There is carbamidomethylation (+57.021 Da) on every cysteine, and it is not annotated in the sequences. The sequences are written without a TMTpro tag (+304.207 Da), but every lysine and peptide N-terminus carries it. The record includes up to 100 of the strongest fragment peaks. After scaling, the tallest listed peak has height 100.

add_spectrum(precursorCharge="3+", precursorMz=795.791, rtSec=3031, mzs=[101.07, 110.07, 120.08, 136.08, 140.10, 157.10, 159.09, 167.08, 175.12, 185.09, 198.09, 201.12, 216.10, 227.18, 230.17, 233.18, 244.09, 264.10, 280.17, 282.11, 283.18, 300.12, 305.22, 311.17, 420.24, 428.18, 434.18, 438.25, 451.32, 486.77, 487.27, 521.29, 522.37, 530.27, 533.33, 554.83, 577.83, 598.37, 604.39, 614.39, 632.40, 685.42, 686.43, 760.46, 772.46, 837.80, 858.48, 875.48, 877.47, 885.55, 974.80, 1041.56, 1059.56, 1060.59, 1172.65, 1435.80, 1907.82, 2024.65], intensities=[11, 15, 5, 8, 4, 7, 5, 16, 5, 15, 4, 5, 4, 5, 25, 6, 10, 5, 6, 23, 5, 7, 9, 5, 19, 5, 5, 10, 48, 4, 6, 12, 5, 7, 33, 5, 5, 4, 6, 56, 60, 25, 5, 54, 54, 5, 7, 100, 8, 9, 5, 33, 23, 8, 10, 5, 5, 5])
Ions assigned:
ion	m/z
y1	451.32
y2	614.39
y3	685.42
y4	772.46
y5	885.55
b1	420.24
b2	533.33
b3	632.40
b4	760.46
b5	875.48
b7	1059.56
b8	1172.65
b7-H2O	1041.56
a3	604.39
internal-PS-CO	157.10
internal-PS-H2O	167.08
internal-PS	185.09
internal-GGT-H2O	198.09
internal-SL	201.12
internal-GGT	216.10
internal-LL	227.18
internal-QD	244.09
internal-DPS-H2O	282.11
internal-DPS	300.12
internal-QDPS	428.18
imm Q	101.07
imm Y	136.08
cleaved tag	305.22
First choice: DLVQDPSLLGGTISAYK
Estimated probability: 99%
Mods: only the fixed ones; Molecular formula: C95[13C]14H179N21[15N]4O33; Theoretical neutral mass: 2384.3448 Da; Share of listed intensity explained: 77%; Backbone bonds with an ion: 12 of 16; From protein: Gephyrin (Gphn, Q8BUV3); Measured neutral mass: 2384.351 Da

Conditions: Sample species: Mus musculus. Medial prefrontal cortex lysed in SDS buffer with protease inhibitors, reduced with DTT, alkylated with iodoacetamide, acetone precipitated, digested, TMT labelled; LC-MS/MS on Orbitrap Fusion Lumos. Sample details: material: medial prefrontal cortex. Protease used: trypsin. Note that the instrument was Orbitrap Fusion Lumos.